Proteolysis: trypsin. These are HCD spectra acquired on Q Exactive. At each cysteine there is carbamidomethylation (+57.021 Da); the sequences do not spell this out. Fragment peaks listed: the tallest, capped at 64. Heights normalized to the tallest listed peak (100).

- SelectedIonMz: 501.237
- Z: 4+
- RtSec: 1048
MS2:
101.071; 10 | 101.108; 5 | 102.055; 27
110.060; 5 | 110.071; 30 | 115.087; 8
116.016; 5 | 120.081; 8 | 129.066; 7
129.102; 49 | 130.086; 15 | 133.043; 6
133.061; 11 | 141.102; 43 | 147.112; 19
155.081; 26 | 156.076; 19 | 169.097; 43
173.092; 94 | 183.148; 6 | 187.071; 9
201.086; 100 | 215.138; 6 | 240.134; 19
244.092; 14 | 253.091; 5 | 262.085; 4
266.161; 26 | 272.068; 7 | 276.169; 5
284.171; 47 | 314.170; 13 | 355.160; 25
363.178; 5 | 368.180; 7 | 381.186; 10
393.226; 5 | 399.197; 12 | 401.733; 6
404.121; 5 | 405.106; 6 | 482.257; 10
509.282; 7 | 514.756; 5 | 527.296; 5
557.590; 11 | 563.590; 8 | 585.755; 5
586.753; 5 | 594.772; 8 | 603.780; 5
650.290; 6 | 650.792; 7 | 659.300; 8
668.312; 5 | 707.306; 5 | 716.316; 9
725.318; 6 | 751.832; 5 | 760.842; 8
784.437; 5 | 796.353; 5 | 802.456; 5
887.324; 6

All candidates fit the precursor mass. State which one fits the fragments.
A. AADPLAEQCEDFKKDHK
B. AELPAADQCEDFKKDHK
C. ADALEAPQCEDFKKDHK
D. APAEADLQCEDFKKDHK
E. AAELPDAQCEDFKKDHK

B: AELPAADQCEDFKKDHK. Matching the b and y ions to the spectrum gives 9 for A, 15 for B, 9 for C, 10 for D and 10 for E.

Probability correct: 0.99
Matched peaks: Imm-Q = 101.07 | Imm-K = 101.11 | Imm-E = 102.06 | Imm-H = 110.07 | Imm-F = 120.08 | y1-H2O = 129.10 | y1-NH3 = 130.09 | Imm-C(cam) = 133.04 | int PA-CO = 141.10 | y1 = 147.11 | int PA = 169.10 | a2 = 173.09 | int AD = 187.07 | b2 = 201.09 | int PAA = 240.13 | int DQ = 244.09 | int DH = 253.09 | y2-H2O = 266.16 | int FK = 276.17 | y2 = 284.17 | b3 = 314.17 | int PAAD = 355.16 | y3-H2O = 381.19 | y3 = 399.20 | y6++ = 401.73 | int DQC = 404.12 | int CED = 405.11 | b5 = 482.26 | y4-H2O = 509.28 | y8-H2O++ = 514.76 | y4 = 527.30 | y14+++ = 563.59 | y9-H2O++ = 594.77 | y9++ = 603.78 | y10-NH3++ = 659.30 | b7 = 668.31 | y11-H2O++ = 716.32 | y11++ = 725.32 | y12-H2O++ = 751.83 | y12++ = 760.84 | y6-H2O = 784.44 | y13++ = 796.35 | y6 = 802.46